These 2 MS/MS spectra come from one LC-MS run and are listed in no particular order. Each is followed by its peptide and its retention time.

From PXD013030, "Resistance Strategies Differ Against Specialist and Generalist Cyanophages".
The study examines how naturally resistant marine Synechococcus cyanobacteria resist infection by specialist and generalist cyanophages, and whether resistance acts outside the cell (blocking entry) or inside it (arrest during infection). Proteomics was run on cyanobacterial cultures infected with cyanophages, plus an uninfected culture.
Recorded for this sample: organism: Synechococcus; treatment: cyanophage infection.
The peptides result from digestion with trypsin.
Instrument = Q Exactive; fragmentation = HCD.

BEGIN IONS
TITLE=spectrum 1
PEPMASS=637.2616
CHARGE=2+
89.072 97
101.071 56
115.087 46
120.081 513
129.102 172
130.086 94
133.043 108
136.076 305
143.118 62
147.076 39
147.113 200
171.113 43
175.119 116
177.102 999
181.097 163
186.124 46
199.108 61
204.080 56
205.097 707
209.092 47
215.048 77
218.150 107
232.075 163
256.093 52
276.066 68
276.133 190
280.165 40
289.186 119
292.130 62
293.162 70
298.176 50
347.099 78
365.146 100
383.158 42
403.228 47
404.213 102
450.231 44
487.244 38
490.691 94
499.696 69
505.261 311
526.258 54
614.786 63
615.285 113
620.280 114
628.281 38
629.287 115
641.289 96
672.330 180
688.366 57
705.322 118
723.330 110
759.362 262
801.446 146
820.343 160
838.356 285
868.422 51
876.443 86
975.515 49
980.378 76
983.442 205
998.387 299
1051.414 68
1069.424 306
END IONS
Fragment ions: y(1) +K at 147.113; y(2) +A at 218.150; y(3) +A at 289.186; y(4) +D at 404.213; y(5) +T at 505.261; y(6) +W[Dioxidation] at 723.330; y(7) +D at 838.356; y(8) +C[Carbamidomethyl] at 998.387; y(8) 2+ at 499.696; y(9) +A at 1069.424; b(2) +GF at 205.097; b(3) +A at 276.133; y(1)-H2O at 129.102; y(1)-NH3 at 130.086; y(6)-H2O at 705.322; y(7)-H2O at 820.343; y(8)-H2O at 980.378; y(8)-H2O 2+ at 490.691; y(9)-H2O at 1051.414; a(2) at 177.102; int AC[Carbamidomethyl]-CO at 204.080; int AC[Carbamidomethyl] at 232.075; int C[Carbamidomethyl]D at 276.066; int AC[Carbamidomethyl]D at 347.099; F immonium at 120.081; C(cam) immonium at 133.043
Proposed peptide: GFAC[Carbamidomethyl]DW[Dioxidation]TDAAK [90%]
tR = 85.4 min

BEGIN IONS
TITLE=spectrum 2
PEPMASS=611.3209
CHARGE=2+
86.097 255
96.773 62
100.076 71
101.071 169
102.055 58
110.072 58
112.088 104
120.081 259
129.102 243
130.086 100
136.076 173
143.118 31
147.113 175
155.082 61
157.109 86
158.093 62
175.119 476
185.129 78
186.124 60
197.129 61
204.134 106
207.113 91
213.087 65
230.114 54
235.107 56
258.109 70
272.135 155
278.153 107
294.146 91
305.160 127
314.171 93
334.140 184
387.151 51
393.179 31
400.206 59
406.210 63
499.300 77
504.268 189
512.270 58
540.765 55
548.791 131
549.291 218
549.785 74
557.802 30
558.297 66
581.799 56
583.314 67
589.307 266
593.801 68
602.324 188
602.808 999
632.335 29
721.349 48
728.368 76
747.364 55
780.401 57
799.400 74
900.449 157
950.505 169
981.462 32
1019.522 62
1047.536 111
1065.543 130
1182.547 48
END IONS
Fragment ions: y(1) +R at 175.119; y(7) at 780.401; y(9) +GL at 950.505; b(2) +RD at 272.135; b(7) at 728.368; b(8) +A at 799.400; b(8) 2+ at 400.206; b(9) +T at 900.449; y(1)-H2O at 157.109; y(1)-NH3 at 158.093; y(2)-NH3 at 305.160; y(3)-NH3 at 406.210; prec-NH3 2+ at 602.808; L/I immonium at 86.097; Q immonium at 101.071; R-NH3 immonium at 112.088; F immonium at 120.081
Proposed peptide: RDGLTGQATFR [99%]
tR = 73.5 min